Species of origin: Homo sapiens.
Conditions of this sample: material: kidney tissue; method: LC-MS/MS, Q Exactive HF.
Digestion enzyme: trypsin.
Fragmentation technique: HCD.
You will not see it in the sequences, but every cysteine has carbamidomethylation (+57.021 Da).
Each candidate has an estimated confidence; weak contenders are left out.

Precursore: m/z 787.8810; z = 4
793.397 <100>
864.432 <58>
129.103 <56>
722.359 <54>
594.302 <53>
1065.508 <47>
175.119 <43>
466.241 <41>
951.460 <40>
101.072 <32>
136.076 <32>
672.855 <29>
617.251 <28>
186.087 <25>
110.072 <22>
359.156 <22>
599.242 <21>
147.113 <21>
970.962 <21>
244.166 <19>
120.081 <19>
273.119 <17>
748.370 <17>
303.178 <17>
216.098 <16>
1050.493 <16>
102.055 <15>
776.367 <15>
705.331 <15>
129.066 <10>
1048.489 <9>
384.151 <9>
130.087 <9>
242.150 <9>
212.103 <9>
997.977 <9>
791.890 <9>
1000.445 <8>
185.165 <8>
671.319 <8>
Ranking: {"QSGQTDPLQKEELQSGVDAANSAAQQYQR selected as M+1": 0.90}
Formula: C129H207N41O51
Explained intensity: 76%
Organism: Homo sapiens
Order taken from the database: Q1-S2, Q4-D6, P7-E12, L13-Q14, S15-D18
Peak assignments: [(101.07, "a1"), (102.06, "Imm-E"), (136.08, "Imm-Y"), (175.12, "y1"), (186.09, "GQ internal"), (216.10, "b2"), (242.15, "LQ internal"), (273.12, "b3"), (303.18, "y2"), (359.16, "SGVD internal"), (384.15, "b4-NH3"), (466.24, "y3"), (594.30, "y4"), (599.24, "b6-H2O"), (617.25, "b6"), (671.32, "b12^2"), (705.33, "y5-NH3"), (722.36, "y5"), (776.37, "y6-NH3"), (791.89, "b14^2"), (793.40, "y6"), (864.43, "y7"), (951.46, "y8"), (970.96, "b18^2"), (997.98, "b19-NH3^2"), (1048.49, "y9-NH3"), (1065.51, "y9")]